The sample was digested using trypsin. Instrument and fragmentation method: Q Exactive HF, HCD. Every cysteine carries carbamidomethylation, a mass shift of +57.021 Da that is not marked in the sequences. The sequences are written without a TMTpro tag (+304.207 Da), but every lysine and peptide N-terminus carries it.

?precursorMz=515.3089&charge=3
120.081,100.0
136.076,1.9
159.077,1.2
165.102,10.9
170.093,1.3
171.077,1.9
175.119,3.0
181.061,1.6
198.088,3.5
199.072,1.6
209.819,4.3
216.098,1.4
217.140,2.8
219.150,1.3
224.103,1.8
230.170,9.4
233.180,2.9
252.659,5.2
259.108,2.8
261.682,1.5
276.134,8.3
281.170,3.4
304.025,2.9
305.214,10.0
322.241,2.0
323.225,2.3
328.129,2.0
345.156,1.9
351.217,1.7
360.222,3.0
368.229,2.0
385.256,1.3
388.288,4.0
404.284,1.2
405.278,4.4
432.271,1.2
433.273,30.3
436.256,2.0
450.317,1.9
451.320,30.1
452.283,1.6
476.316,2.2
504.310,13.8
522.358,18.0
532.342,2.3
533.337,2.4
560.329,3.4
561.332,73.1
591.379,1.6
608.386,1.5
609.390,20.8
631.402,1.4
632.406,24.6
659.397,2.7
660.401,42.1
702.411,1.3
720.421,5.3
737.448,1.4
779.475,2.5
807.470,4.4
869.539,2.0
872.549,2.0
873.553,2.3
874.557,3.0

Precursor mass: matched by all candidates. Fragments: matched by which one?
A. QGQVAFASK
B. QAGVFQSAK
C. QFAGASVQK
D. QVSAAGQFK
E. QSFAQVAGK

B
Matched b and y ions per candidate: 3 for A, 10 for B, 2 for C, 3 for D and 2 for E.

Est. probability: 99%
Peak assignments:
- immonium F, 120.081
- internal SA, 159.077
- internal QS-18, 198.088
- internal QS, 216.098
- y2^2, 261.682
- internal FQ, 276.134
- cleaved tag, 305.214
- y4-18^2, 360.222
- a1, 405.278
- b1, 433.273
- y1, 451.320
- a2, 476.316
- b2, 504.310
- y2, 522.358
- a3, 533.337
- b3, 561.332
- y3-18, 591.379
- y3, 609.390
- a4, 632.406
- b4, 660.401
- y4-17, 720.421
- y4, 737.448
- a5, 779.475
- b5, 807.470